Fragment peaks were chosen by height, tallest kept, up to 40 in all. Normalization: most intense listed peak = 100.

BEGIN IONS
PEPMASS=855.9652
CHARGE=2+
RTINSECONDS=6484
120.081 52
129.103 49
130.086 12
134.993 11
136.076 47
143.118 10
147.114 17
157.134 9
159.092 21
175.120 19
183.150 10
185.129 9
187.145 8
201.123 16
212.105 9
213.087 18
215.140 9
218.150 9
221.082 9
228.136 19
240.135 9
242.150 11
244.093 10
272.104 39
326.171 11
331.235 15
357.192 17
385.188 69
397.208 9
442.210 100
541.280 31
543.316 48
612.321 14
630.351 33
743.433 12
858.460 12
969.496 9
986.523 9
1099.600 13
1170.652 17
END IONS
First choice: (+27.99)-GWLGVAIQDISPDLAK
Confidence: 90%
Chemical formula: C78H123N19O24; Calculated mass: 1709.8988 Da; Mass error: +9.9 ppm; Share of listed intensity explained: 77%; Cleavages seen: 13 of 15; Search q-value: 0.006; Source protein: Probable periplasmic serine endoprotease DegP-like (degP, Q1Q2D9); Protein's organism: Kuenenia stuttgartiensis
Labelled peaks: 129.103 is y1-H2O; 130.086 is y1-NH3; 147.114 is y1; 157.134 is internal-AI-CO; 159.092 is imm. W; 185.129 is internal-AI; 201.123 is y2-NH3; 213.087 is internal-PD; 218.150 is y2; 228.136 is internal-GVA; 242.150 is internal-IQ; 244.093 is internal-QD; 272.104 is b2; 326.171 is internal-PDL; 331.235 is y3; 357.192 is a3; 385.188 is b3; 397.208 is internal-PDLA; 442.210 is b4; 541.280 is b5; 543.316 is y5; 612.321 is b6; 630.351 is y6; 743.433 is y7; 858.460 is y8; 969.496 is y9-NH3; 986.523 is y9; 1099.600 is y10; 1170.652 is y11

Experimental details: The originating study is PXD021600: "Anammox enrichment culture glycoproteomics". The study covers Candidatus Kuenenia stuttgartensis and Candidatus Brocadia sapporoensis. Conditions of this sample: material: enrichment culture biomass. Proteins were subjected to digestion with trypsin. Acquired on Q Exactive with HCD.